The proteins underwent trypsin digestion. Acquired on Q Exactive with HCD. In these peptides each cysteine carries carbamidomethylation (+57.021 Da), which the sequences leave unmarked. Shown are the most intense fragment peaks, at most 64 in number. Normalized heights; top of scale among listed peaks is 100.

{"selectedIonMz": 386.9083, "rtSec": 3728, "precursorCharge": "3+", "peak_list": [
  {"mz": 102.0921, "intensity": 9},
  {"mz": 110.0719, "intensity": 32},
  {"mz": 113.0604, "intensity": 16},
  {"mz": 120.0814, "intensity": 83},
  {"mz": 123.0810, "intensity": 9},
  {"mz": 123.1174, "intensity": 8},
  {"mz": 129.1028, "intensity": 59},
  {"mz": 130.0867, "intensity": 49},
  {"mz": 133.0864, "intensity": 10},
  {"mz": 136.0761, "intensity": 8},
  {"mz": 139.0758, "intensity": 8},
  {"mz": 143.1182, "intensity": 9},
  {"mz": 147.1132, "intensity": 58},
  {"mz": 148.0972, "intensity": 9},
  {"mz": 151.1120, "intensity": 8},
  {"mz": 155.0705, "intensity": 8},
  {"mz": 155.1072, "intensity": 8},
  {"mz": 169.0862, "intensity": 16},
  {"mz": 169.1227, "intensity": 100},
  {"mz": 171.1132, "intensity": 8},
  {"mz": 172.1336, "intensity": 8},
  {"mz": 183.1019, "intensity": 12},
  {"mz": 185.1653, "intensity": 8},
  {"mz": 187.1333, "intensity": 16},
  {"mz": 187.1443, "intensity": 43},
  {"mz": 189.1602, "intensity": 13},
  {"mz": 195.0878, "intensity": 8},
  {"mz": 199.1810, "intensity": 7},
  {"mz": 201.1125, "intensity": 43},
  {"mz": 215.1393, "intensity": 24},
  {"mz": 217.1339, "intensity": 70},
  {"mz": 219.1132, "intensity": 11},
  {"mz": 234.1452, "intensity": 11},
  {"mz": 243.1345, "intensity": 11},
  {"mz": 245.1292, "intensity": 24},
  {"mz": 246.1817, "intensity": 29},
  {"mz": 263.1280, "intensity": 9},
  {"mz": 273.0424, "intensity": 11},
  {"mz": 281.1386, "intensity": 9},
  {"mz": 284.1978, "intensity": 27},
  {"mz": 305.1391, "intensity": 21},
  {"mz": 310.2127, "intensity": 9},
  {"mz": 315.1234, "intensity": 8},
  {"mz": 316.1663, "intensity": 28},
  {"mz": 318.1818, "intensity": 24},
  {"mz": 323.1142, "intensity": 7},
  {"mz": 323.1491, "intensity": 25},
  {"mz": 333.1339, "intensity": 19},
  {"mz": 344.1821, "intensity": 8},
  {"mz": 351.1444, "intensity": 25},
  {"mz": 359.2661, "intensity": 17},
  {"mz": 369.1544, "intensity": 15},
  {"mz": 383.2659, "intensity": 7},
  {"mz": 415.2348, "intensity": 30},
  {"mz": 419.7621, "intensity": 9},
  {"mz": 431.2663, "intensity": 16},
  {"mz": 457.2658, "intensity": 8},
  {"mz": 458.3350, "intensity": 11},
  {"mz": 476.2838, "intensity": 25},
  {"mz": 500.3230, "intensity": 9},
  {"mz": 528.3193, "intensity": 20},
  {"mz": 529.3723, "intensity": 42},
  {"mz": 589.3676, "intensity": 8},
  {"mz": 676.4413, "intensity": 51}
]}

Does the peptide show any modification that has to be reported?
Yes. On the peptide: a diglycine remnant of ubiquitin on K7.

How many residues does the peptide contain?
Peptide length = 9 residues.

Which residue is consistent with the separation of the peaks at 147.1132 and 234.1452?
The gap equals 87.0320 and corresponds to serine (S), which has a residue mass of 87.0320.

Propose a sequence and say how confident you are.
ITIEILK[GG]SK - 99%

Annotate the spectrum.
147.11: y1 +K, 234.15: y2 +S, 476.28: y3 +K[GG], 589.37: y4 +L, 215.14: b2 +IT, 457.27: b4 +IE, 129.10: y1-H2O, 130.09: y1-NH3, 310.21: b3-H2O, 187.14: a2

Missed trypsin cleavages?
No missed sites.

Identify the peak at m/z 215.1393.
Assignment for m/z 215.1393: b2, i.e. the first 2 residues (IT), charge 1+.

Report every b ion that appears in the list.
b2 and b4.

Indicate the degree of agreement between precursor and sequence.
Taking 386.9079 as the calculated m/z, the error equals +0.9 ppm.